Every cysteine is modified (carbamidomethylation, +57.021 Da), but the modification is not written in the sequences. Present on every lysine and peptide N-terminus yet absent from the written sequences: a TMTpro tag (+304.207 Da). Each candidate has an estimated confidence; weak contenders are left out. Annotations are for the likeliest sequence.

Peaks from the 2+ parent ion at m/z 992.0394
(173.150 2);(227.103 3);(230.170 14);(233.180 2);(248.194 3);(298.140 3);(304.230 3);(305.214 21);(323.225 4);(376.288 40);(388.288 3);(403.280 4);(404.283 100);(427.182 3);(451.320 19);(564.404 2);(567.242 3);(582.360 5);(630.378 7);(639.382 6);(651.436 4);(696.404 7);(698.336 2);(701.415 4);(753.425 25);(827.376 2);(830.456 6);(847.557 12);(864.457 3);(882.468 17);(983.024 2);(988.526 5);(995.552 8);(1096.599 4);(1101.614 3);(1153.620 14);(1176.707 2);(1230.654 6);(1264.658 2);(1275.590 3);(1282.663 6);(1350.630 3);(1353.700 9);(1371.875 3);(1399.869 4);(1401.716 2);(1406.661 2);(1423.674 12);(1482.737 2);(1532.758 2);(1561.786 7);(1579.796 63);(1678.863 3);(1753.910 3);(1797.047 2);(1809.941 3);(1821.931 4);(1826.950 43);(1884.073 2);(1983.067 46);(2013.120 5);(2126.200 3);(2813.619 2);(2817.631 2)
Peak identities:
  227.10 int. PE
  298.14 int. PEA
  305.21 tag ion
  376.29 a1
  404.28 b1
  427.18 int. PEAE
  451.32 y1
  582.36 y2
  630.38 b3
  639.38 y3
  696.40 y4
  701.42 b4
  753.43 y5
  830.46 b5
  864.46 y6-H2O
  882.47 y6
  988.53 b7
  995.55 y7
  1096.60 y8
  1101.61 b8
  1153.62 y9
  1230.65 b9
  1264.66 y10-H2O
  1282.66 y10
  1353.70 y11
  1401.72 b12
  1482.74 y12
  1532.76 b13
  1561.79 y13-H2O
  1579.80 y13
  1983.07 parent
Possible peptides:
  VPEAEGTIEGGGMK (very strong)
Mods: only the fixed ones
Mass error: +0.1 ppm
Bonds covered: 13 of 13
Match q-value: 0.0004
Source protein: Protein AHNAK2 isoform X1 (AHNAK2, A0A9F5IB33)
Observed mass: 1982.064 Da

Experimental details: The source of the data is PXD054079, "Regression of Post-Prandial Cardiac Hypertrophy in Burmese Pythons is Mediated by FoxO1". Material from Python bivittatus was analysed. Sample details: material: heart ventricle tissue; mixed: pooled feeding timepoints (TMT multiplex). Proteins were digested with trypsin. The experiment used Q Exactive HF-X as its mass spectrometer. Processing: isotope clusters collapsed and converted to charge 1; other peaks left as measured.